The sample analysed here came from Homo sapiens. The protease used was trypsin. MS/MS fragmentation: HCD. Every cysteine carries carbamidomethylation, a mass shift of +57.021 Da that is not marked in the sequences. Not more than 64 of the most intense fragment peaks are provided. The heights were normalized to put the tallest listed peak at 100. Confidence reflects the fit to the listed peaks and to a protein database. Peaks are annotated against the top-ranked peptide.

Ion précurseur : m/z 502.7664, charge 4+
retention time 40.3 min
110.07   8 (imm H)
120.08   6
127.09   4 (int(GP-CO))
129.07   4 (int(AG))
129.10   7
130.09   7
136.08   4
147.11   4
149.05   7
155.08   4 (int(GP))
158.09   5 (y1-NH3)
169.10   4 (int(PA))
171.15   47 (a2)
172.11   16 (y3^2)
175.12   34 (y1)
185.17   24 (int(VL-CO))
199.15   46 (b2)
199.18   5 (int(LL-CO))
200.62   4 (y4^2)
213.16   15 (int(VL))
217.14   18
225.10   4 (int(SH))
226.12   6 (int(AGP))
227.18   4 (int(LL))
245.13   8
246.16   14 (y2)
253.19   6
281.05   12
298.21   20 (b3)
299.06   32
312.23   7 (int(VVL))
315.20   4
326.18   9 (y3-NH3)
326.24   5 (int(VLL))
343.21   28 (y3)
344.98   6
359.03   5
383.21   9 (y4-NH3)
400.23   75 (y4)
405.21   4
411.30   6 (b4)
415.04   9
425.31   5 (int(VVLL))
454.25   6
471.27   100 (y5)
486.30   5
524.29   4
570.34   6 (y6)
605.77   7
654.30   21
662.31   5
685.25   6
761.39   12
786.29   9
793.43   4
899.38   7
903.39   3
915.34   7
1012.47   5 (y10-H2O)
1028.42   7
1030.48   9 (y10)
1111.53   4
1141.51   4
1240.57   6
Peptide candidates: {"VVVLLTESHSEDEVAGPAR": 0.99}
Modified residues: none
Mass error: +4.6 ppm
Backbone bonds with an ion: 10 of 18
Order not shown by the fragments: L5-H9, S10-E13